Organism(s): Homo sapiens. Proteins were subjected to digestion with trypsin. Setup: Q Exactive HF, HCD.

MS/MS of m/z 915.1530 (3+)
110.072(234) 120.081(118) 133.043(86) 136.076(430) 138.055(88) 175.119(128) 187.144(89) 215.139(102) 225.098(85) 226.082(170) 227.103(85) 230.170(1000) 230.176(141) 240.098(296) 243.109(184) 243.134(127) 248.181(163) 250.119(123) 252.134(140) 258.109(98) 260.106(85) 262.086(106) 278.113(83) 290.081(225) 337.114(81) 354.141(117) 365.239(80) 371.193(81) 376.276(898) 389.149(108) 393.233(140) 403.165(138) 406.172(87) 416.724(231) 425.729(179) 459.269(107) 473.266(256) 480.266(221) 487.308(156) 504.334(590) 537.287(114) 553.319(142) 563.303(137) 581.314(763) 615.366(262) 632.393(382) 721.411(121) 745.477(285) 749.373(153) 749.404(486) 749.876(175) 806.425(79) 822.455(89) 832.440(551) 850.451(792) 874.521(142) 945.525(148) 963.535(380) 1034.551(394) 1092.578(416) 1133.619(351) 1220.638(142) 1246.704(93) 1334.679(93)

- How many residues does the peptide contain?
  Peptide length = 19 residues.

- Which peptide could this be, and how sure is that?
  [TMT6plex]-YSTPATLEQNYIVC[Carbamidomethyl]ELQQK[TMT6plex]
Estimated confidence: 99%

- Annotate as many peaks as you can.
  376.276 y1, 504.334 y2, 632.393 y3, 745.477 y4, 874.521 y5, 1034.551 y6, 1133.619 y7, 1246.704 y8, 393.233 b1, 480.266 b2, 581.314 b3, 749.404 b5, 850.451 b6, 963.535 b7, 1092.578 b8, 1220.638 b9, 1334.679 b10, 487.308 y2-NH3, 615.366 y3-NH3, 563.303 b3-H2O, 832.440 b6-H2O, 945.525 b7-H2O, 365.239 a1, 553.319 a3, 721.411 a5, 822.455 a6, 187.144 int(TL-CO), 215.139 int(TL), 240.098 int(EQ-H2O), 243.109 int(QN), 243.134 int(LE), 250.119 int(NY-CO), 258.109 int(EQ), 260.106 int(VC[Carbamidomethyl]), 262.086 int(C[Carbamidomethyl]E-CO), 278.113 int(NY), 290.081 int(C[Carbamidomethyl]E), 371.193 int(LEQ), 389.149 int(VC[Carbamidomethyl]E), 403.165 int(C[Carbamidomethyl]EL), 406.172 int(QNY), 133.043 Imm-C(cam), 136.076 Imm-Y, 230.170 whole tag

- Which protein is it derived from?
  Probable ATP-dependent RNA helicase DDX10 (DDX10, Q13206), residues 282 to 300.

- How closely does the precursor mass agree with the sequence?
  Theoretical m/z 915.1507; mass error +2.5 ppm.